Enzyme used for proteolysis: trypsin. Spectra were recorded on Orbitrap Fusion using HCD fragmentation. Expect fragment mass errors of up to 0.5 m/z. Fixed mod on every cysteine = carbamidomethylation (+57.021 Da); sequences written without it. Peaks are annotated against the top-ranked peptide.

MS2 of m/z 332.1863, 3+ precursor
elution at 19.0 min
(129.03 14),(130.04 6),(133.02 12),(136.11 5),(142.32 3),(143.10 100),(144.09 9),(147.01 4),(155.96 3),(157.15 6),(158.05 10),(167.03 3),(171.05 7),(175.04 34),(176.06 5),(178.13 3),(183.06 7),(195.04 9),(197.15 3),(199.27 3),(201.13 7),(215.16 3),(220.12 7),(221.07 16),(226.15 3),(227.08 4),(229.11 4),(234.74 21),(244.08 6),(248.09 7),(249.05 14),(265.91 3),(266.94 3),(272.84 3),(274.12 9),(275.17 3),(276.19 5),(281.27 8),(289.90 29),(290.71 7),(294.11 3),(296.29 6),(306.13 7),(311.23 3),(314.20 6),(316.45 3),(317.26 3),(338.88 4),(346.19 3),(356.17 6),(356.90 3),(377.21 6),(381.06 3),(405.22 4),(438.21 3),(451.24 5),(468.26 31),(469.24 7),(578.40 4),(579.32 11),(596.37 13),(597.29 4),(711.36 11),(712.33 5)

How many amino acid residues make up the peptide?
Its length is 9 residues.

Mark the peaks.
143.10 -> a2, 175.04 -> y1, 468.26 -> y4, 234.74 -> y4++, 596.37 -> y5, 711.36 -> y6, 579.32 -> y5-NH3, 158.05 -> y1-NH3, 274.12 -> y2, 171.05 -> b2, 314.20 -> y3-NH3, 356.17 -> y6++, 712.33 -> y6 13C, 597.29 -> y5 13C

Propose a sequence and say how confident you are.
* GLLDQHGVR (0.99)

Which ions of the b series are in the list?
b2.